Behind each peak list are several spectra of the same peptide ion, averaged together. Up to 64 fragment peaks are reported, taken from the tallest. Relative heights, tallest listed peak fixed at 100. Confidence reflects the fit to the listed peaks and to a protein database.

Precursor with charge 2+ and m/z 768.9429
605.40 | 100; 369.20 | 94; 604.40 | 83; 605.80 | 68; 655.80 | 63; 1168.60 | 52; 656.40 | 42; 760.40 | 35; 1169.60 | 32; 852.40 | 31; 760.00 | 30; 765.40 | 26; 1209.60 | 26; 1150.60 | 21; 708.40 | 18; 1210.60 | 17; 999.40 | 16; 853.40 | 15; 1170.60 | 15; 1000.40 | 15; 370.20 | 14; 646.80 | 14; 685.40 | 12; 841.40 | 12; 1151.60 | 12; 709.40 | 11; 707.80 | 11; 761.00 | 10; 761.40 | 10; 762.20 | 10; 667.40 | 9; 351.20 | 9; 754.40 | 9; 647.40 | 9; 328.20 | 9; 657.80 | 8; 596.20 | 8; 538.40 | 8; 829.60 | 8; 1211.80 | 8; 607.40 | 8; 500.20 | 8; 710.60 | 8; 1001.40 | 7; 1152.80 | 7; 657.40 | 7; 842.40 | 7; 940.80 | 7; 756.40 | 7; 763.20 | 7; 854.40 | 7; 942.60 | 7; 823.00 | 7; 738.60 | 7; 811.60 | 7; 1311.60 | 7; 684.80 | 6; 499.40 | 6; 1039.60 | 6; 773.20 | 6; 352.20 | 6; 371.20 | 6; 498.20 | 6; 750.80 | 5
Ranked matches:
1) LITPLFSGPLEPPR - 99%
Modified residues: none
Chemical formula: C73H117N17O19
Matched intensity: 58%
From protein: L-lactate dehydrogenase B-B chain (ldhbb, Q6DGK2)
Position in protein: 8-21
Protein's organism: Danio rerio
Order not fixed by the main ion series: P4-L5, P9-L10, P12-R14
Fragment annotation:
ion	m/z
y11++	605.40
y3	369.20
y12++	655.80
b11	1168.60
b11 M+1	1169.60
y8	852.40
p-H2O++	760.00
y7	765.40
y11	1209.60
b11-H2O	1150.60
y6	708.40
y11 M+1	1210.60
y9	999.40
y8 M+1	853.40
y3 M+1	370.20
y12-H2O++	646.80
b6	685.40
b11-H2O M+1	1151.60
y6 M+1	709.40
b6-H2O	667.40
y3-H2O	351.20
b7-H2O	754.40
b3	328.20
b5	538.40
b8	829.60
y9++	500.20
b10	1039.60
y4	498.20

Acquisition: Sample from Danio rerio. Tandem mass spectra were obtained by CID. Low-resolution MS/MS; allow 0.5 m/z on fragment masses.